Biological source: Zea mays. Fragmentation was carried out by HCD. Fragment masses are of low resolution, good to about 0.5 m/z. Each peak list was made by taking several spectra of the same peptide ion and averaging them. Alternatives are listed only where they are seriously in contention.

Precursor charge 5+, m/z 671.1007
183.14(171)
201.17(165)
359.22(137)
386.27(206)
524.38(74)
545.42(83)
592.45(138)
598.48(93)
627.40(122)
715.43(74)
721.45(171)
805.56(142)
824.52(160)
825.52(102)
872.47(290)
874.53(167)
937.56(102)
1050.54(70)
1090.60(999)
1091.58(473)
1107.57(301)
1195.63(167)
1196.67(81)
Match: NIEDNVGAETHQGGPSENHGIHSVSASSYDDK, 60%
Interpreted peaks:
- 627.40: y5
- 872.47: y8
- 1195.63: y11
- 598.48: y11 2+
- 359.22: y3-H2O
- 1196.67: y11 13C